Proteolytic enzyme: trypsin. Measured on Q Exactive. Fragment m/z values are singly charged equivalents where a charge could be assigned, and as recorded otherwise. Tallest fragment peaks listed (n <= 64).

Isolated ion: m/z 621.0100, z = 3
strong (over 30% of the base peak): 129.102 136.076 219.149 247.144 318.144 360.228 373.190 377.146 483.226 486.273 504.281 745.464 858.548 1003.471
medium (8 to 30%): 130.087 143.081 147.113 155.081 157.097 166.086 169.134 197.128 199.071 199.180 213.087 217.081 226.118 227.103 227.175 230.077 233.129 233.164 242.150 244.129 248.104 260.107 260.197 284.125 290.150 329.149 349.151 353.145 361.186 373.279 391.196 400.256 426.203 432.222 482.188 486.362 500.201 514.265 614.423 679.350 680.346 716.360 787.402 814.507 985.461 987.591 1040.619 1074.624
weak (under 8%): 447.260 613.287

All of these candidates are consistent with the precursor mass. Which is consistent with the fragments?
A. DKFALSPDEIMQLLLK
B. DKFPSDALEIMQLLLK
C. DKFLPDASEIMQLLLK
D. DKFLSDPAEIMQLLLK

Choose C, DKFLPDASEIMQLLLK.

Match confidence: confident
Assignments:
129.102: y_1-H2O
130.087: y_1-NH3
147.113: y_1
226.118: b_2-H2O
227.103: b_2-NH3
244.129: b_2
260.197: y_2
284.125: internal PDA
373.190: b_3-H2O
373.279: y_3
391.196: b_3
486.273: b_4-H2O
486.362: y_4
500.201: internal PDASE
504.281: b_4
614.423: y_5
716.360: b_6
745.464: y_6
787.402: b_7
858.548: y_7
985.461: b_9-H2O
987.591: y_8
1003.471: b_9
1074.624: y_9